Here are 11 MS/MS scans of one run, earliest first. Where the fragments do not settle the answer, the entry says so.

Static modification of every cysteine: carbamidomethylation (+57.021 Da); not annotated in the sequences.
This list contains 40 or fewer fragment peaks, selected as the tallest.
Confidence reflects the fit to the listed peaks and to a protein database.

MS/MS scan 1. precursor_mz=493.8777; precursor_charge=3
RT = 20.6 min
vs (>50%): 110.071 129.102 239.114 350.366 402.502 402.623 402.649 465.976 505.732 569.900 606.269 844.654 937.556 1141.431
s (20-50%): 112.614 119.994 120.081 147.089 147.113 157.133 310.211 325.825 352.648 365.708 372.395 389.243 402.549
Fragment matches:
Imm-H	110.071
Imm-F	120.081
y1-H2O	129.102
y1	147.113
b2	239.114
y5	606.269
Sequence: THFEEETSNEEK, probability 0.90
Monoisotopic mass: 1478.6161 Da | Cleavages seen: 3 of 11 | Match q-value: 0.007 | Organism: Schistosoma mansoni | Stretches of unproven order: T1-H2, F3-T7, S8-E11

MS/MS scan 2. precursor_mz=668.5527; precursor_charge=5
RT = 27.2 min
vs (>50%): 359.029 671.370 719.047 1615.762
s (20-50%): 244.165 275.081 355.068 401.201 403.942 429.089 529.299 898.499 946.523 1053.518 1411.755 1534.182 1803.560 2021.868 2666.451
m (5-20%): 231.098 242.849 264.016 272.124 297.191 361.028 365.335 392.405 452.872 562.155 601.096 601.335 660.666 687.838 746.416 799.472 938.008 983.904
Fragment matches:
y2	244.165
int(PAK)	297.191
y7	671.370
y8	799.472
y20-NH3++	938.008
y20++	946.523
y15	1411.755
Sequence: AAATSTTEPTVTTSKPSPAKPAASNTAKPAASTPK, probability 0.60

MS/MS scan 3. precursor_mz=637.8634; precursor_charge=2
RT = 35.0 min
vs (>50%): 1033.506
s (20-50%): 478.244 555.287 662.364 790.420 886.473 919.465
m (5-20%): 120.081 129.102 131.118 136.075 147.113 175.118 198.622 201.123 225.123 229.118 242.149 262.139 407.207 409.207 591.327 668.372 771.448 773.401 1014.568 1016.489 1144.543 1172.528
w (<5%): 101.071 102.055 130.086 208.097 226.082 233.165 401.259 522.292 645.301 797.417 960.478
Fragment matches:
Imm-Q	101.071
Imm-F	120.081
y1	175.118
a2	233.165
y6	771.448
y7	886.473
y8	1014.568
Sequence: IFKDNQQIIR, probability 0.90
Monoisotopic mass: 1273.7143 Da | Cleavages seen: 4 of 9 | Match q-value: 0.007 | Organism: Schistosoma mansoni | Stretches of unproven order: I1-F2, N5-I9
Likely co-fragmented peptide: LQNEQAIATMR, charge 2, m/z 637.83; its peaks: b2 242.149, y3 407.207, y4 478.244, y5 591.327, y6 662.364, y7 790.420, b7 797.417, y8 919.465, y9 1033.506

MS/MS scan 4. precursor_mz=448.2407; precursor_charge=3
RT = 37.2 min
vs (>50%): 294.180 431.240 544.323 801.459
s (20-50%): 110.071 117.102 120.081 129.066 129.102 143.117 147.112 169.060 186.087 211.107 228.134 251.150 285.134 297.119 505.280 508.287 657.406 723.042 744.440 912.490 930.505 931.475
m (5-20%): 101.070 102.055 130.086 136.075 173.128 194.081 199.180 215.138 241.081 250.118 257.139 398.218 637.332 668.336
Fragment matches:
Imm-Q	101.070
Imm-E	102.055
Imm-H	110.071
Imm-F	120.081
y1-H2O	129.102
y1-NH3	130.086
y1	147.112
int(QG)	186.087
b2-NH3	211.107
b2	228.134
int(IH)	251.150
int(HF-CO)	257.139
int(HF)	285.134
y2	294.180
int(IHF)	398.218
y3	431.240
y4	544.323
y5	657.406
y6	744.440
y7	801.459
y8	930.505
Sequence: VQGQEGSIIHFK, probability 0.99
Monoisotopic mass: 1341.7041 Da | Cleavages seen: 9 of 11 | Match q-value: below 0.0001 | Organism: Schistosoma mansoni | Stretches of unproven order: V1-Q2, G3-Q4

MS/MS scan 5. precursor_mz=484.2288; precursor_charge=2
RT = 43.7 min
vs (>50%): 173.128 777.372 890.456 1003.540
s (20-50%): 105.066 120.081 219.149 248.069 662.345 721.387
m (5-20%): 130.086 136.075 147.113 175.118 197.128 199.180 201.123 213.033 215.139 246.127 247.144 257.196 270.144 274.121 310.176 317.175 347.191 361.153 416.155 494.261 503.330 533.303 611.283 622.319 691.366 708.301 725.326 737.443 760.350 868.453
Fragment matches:
y1-NH3	130.086
Imm-Y	136.075
y1	147.113
a2	215.139
y2	310.176
y4	611.283
y5-NH3	708.301
y5	725.326
Sequence: ELNDWYK, probability 0.90
Monoisotopic mass: 966.4447 Da | Cleavages seen: 4 of 6 | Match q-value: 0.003 | Organism: Schistosoma mansoni | Stretches of unproven order: E1-L2, D4-W5
Likely co-fragmented peptide: SLSCLIDEETKR, charge 3, m/z 484.24; its peaks: y1 175.118, b2 201.123, y4 533.303, y5 662.345, y6 777.372, y7 890.456, y8 1003.540

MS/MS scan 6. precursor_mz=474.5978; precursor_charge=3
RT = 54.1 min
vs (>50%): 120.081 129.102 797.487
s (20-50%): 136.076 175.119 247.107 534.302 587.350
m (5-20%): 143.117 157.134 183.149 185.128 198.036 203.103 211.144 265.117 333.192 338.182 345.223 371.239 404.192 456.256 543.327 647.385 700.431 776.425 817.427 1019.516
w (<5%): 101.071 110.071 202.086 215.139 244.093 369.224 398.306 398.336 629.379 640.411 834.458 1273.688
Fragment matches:
Imm-F	120.081
Imm-Y	136.076
y1	175.119
int(PL-CO)	183.149
int(PL)	211.144
a2	265.117
int(FGK)	333.192
y3	345.223
y4-H2O	456.256
y5	587.350
y6	700.431
y7	797.487
b7-H2O	817.427
Sequence: EYFGKPLIEAVR, probability 0.90
Monoisotopic mass: 1420.7715 Da | Cleavages seen: 5 of 11 | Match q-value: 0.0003 | Stretches of unproven order: E1-K5, I8-E9, A10-V11

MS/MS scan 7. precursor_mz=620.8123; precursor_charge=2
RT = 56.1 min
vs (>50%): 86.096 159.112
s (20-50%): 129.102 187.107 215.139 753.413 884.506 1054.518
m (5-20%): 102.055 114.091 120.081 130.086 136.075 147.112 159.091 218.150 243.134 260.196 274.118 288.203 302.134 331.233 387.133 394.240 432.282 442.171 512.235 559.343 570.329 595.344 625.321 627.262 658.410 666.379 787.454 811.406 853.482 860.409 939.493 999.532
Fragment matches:
Imm-L/I	86.096
y1-H2O	129.102
y1-NH3	130.086
Imm-Y	136.075
y1	147.112
Imm-W	159.091
a2	159.112
b2	187.107
int(TL)	215.139
y2	218.150
int(WS)	274.118
b3	302.134
y3	331.233
y4	432.282
y5	595.344
y6	666.379
y7	753.413
y8	939.493
y9	1054.518
Sequence: SVDWSAYTLAK, probability 0.99
Monoisotopic mass: 1239.6136 Da | Cleavages seen: 9 of 10 | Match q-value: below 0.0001 | Stretches of unproven order: S1-V2
Likely co-fragmented peptide: LEDPEVDAILK, charge 2, m/z 621.33; its peaks: b2 243.134, y2 260.196, y5 559.343, y6 658.410, y7 787.454, y8 884.506, y9 999.532

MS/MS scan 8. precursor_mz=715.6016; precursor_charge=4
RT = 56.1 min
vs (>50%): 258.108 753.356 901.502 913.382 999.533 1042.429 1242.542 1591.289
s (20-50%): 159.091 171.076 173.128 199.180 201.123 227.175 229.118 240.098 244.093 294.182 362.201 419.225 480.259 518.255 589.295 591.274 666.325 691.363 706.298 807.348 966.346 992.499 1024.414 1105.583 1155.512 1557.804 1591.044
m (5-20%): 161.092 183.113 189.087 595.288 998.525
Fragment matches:
a2	201.123
b2	229.118
y6	518.255
y7	589.295
y12	998.525
Sequence: DLLM[Oxidation]SM[Oxidation]GSAAPSAVAAPTSAPVAAAAGGGAEK, probability 0.60
Likely co-fragmented peptide: STSLECSADWFK, charge 2, m/z 715.82; its peaks: b2 189.087, y2 294.182, y3 480.259, y4 595.288, y5 666.325, y6 753.356, y7 913.382, y8 1042.429, y9 1155.512, y10 1242.542

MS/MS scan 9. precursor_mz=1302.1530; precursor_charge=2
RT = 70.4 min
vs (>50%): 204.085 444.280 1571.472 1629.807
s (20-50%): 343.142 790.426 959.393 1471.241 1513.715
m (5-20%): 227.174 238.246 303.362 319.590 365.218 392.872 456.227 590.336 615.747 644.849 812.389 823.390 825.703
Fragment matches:
b2	227.174
y4	444.280
b4-H2O	456.227
y8	790.426
y15	1629.807
Sequence: LLCSITGGTAPAQWEDITGSTPLSK, probability 0.60

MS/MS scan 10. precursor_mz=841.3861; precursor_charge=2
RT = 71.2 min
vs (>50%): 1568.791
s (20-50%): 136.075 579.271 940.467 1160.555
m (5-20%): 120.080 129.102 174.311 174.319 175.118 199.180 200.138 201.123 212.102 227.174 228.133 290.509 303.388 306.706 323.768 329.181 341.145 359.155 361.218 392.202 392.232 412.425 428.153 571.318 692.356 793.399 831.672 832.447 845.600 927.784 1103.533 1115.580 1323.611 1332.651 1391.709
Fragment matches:
Imm-F	120.080
Imm-Y	136.075
y1	175.118
b3-H2O	341.145
b3	359.155
y4	579.271
y5	692.356
y6	793.399
y7	940.467
y8	1103.533
y9	1160.555
y10	1323.611
Sequence: QETYGYFTLPFCR, probability 0.99
Monoisotopic mass: 1680.7606 Da | Cleavages seen: 8 of 12 | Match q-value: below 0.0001 | Stretches of unproven order: Q1-T3, P10-C12

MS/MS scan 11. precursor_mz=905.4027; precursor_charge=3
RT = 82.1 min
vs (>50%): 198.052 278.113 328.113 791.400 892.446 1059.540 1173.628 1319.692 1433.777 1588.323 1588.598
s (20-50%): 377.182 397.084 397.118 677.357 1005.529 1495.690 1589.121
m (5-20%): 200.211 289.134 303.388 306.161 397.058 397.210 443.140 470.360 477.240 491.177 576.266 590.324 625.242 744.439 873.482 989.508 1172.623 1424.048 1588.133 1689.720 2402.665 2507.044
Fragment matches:
a2	306.161
int(PDD)	328.113
int(PDDD)	443.140
y4	477.240
int(PDDY)	491.177
y5	590.324
y6	677.357
y7	791.400
y8	892.446
y9	1005.529
y13	1495.690
Sequence: WFPDDDTVGWPDDYLTNSLSSQR, probability 0.90
Monoisotopic mass: 2713.1932 Da | Cleavages seen: 7 of 22 | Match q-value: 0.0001 | Organism: Schistosoma mansoni | Stretches of unproven order: W1-W10, P11-Y14, S20-R23
Likely co-fragmented peptide: YNVLFIADEIQTGLGR, charge 2, m/z 904.98; its peaks: b2 278.113, b3 377.182, y7 744.439, y8 873.482, y10 1059.540, y11 1172.623, y12 1319.692

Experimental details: The biological source of the sample is Schistosoma mansoni. Reanalysis of shotgun proteomics data from dissected esophageal fragments of adult Schistosoma mansoni worms, aimed at characterising esophageal gland proteins (such as MEG proteins) as potential vaccine antigens. The original design compared esophageal fragments with the posterior male body as a reference proteome. The sample: material: esophageal fragment of adult worm; time: adult, 45 days after mouse infection. Protein cleavage by trypsin. Mass spectrometer used: Q Exactive HF.